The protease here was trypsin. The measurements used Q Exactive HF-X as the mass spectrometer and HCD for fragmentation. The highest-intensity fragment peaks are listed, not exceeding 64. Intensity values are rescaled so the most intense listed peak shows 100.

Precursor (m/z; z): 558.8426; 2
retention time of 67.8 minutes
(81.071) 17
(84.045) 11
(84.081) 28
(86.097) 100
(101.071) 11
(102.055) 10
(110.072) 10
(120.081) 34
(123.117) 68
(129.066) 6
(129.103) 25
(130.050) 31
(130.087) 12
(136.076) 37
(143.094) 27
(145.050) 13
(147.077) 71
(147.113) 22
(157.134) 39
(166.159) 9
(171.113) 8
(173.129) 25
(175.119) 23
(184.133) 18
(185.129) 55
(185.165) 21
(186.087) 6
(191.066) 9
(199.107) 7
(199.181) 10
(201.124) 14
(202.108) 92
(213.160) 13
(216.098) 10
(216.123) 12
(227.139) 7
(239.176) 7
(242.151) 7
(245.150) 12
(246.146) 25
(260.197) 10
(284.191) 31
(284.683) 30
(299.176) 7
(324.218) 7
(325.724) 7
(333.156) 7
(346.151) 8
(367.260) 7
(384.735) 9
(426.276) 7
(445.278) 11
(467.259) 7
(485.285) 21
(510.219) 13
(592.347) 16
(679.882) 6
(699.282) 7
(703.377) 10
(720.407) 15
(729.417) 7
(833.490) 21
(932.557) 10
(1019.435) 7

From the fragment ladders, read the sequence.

Precursor at m/z 558.8426 and 2+, hence neutral mass 1115.671 Da.

Start at 19.018 (water plus a proton) and follow the y series from the C-terminus:
y1 147.113: +128.095 = K
y2 260.197: +113.084 = L/I
y4 445.278: +185.081 = perhaps A + N, or G + Q (order unknown)
y5 592.347: +147.069 = F
y6 720.407: +128.060 = Q
y7 833.490: +113.083 = L/I
y8 932.557: +99.067 = V
The last y ion falls 184.12 short of MH+, which corresponds to perhaps A + L/I (order unknown)

The steps fix [184.12 Da]VLQF[185.081 Da]LK, where a mass stands for residues that they leave open. Read L as L or I.

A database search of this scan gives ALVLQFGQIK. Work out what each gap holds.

AL accounts for the 184.12 gap (calc. 184.121).
GQ accounts for the 185.081 gap (calc. 185.080).
The whole peptide comes to 1115.670 Da, against 1115.671 measured.

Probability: 99%
Fragment annotation: 147.113 is y1, 260.197 is y2, 445.278 is y4, 592.347 is y5, 720.407 is y6, 833.490 is y7, 932.557 is y8, 185.129 is b2, 129.103 is y1-H2O, 130.087 is y1-NH3, 703.377 is y6-NH3, 157.134 is a2, 333.156 is internal-QFG, 84.045 is Q-NH3 immonium, 84.081 is K-NH3 immonium, 86.097 is L/I immonium, 101.071 is Q immonium, 120.081 is F immonium